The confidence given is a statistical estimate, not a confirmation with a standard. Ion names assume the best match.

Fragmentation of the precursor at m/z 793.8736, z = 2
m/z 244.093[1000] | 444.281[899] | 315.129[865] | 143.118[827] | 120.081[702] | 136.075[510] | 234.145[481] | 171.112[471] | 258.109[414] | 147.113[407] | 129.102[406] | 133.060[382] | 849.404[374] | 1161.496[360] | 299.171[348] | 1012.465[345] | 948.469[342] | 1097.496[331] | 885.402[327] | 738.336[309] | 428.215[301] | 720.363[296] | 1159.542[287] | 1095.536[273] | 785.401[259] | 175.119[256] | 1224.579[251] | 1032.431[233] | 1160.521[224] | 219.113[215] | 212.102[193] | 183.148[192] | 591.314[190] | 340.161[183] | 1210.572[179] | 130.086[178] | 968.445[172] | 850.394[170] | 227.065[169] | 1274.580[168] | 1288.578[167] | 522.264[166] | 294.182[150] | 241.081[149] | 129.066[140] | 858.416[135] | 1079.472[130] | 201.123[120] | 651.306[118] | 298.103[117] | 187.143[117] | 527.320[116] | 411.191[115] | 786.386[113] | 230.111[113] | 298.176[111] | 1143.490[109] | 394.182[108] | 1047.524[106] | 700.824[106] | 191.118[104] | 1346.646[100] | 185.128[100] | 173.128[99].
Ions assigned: 147.113 -> y1, 234.145 -> y2, 444.281 -> y4, 591.314 -> y5, 720.363 -> y6, 849.404 -> y7, 1012.465 -> y8, 1159.542 -> y9, 1288.578 -> y10, 171.112 -> b2, 299.171 -> b3, 428.215 -> b4, 738.336 -> b6, 129.102 -> y1-H2O, 130.086 -> y1-NH3, 527.320 -> y5-CH4SO, 785.401 -> y7-CH4SO, 948.469 -> y8-CH4SO, 1095.536 -> y9-CH4SO, 1224.579 -> y10-CH4SO, 411.191 -> b4-NH3, 1079.472 -> b9-CH4SO, 143.118 -> a2, 173.128 -> IS-CO internal, 201.123 -> IS internal, 230.111 -> QE-CO internal, 258.109 -> QE internal, 298.176 -> PIS internal, 120.081 -> imm(F), 136.075 -> imm(Y)
Proposed peptide: GLQEFYEEM[+15.9949]PISK
Reliability: confident, 99%
PTMs: oxidation on M9
Molecular formula: C71H107N15O24S
Theoretical neutral mass: 1585.7334 Da
Intensity explained: 57%
Cleavages seen: 10 of 12
Measured neutral mass: 1585.733 Da
Probable co-eluting peptide: DQALEM[+15.9949]FSENNFK (2+, m/z 794.85): 244.093 -> b2, 294.182 -> y2, 315.129 -> b3, 522.264 -> y4, 651.306 -> y5, 1161.496 -> y9, 1274.580 -> y10

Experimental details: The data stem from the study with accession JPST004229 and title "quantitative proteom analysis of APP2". organism=Arabidopsis thaliana. Digested with trypsin. The measurements used Orbitrap Exploris 480 as the mass spectrometer and HCD for fragmentation.